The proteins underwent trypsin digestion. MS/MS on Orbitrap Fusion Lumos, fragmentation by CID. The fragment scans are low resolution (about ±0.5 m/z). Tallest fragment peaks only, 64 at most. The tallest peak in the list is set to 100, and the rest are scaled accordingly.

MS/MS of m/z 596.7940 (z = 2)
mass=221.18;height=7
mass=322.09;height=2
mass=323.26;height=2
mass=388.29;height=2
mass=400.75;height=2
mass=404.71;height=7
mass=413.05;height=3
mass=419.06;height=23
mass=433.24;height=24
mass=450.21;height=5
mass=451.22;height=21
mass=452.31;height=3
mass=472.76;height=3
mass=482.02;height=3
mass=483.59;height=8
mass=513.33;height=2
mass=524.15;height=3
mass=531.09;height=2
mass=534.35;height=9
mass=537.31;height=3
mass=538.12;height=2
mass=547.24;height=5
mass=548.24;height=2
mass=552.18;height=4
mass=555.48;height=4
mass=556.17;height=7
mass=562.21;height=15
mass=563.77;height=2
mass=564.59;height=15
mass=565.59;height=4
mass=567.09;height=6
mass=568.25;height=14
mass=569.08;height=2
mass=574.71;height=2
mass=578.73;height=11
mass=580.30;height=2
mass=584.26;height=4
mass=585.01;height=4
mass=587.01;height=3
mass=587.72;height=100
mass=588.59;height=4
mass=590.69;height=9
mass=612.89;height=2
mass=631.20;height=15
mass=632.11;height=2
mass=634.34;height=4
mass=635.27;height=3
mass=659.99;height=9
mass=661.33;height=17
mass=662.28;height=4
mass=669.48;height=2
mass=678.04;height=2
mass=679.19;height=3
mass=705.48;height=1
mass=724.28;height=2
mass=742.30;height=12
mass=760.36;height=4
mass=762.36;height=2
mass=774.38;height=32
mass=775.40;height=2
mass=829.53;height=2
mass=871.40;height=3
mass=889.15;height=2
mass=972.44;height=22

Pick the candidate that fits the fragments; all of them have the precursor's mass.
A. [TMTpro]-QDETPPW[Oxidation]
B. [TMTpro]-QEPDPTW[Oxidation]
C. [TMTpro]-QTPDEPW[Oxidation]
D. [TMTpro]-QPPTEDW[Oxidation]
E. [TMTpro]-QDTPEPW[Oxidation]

B

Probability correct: 0.90
Ions assigned: 221.18 -> y1; 322.09 -> y2; 419.06 -> y3; 433.24 -> b1; 534.35 -> a2 or y4; 562.21 -> b2; 587.72 -> precursor-18^2; 631.20 -> y5; 632.11 -> y5 M+1; 742.30 -> y6-18; 760.36 -> y6; 774.38 -> b4; 775.40 -> b4 M+1; 871.40 -> b5; 972.44 -> b6